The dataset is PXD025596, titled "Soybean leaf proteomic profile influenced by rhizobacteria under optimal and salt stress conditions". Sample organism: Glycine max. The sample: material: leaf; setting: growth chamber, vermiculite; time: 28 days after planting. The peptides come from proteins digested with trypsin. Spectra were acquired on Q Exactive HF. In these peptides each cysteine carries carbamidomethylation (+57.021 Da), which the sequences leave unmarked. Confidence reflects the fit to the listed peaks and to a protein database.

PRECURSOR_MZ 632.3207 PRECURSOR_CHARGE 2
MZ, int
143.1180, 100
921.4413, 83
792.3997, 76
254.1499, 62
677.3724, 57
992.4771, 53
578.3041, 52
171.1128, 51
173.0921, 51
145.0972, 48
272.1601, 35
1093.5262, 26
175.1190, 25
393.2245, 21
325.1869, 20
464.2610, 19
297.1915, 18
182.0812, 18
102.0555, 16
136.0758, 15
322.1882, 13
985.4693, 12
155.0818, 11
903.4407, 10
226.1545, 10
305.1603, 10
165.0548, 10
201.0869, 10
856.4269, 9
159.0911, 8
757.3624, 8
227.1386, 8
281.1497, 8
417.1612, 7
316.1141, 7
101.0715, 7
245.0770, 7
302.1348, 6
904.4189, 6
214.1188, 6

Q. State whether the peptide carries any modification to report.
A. No, none.

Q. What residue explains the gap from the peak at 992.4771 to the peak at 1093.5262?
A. A gap of 101.0491 fits threonine (T), residue mass 101.0477.

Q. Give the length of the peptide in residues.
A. Peptide length = 12 residues.

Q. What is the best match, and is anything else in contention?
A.
#1 GLTAEDVNAAFR - high, 99%

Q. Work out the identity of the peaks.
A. 143.1180 a2+, 921.4413 y8+, 792.3997 y7+, 254.1499 b3-H2O+, 677.3724 y6+, 992.4771 y9+, 578.3041 y5+, 171.1128 b2+, 173.0921 int TA, 145.0972 int TA-CO, 272.1601 b3+, 1093.5262 y10+, 175.1190 y1+, 393.2245 y3+, 325.1869 b4-H2O+, 464.2610 y4+, 102.0555 immonium E, 322.1882 y2+, 155.0818 int TA-H2O, 305.1603 y2-NH3+, 201.0869 int AE, 417.1612 int TAED, 316.1141 int AED, 245.0770 int ED, 302.1348 int TAE, 904.4189 y8-NH3+, 214.1188 int VN

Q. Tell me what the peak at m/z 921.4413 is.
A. You are looking at y8+ at m/z 921.4413, which corresponds to the last 8 residues (EDVNAAFR), charge 1+.

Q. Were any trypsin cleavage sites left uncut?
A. The peptide contains none.

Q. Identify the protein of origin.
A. Glyceraldehyde-3-phosphate dehydrogenase (LOC732571, I1K7A7), residues 341 to 352 (not unique: other genes encoding it, 3).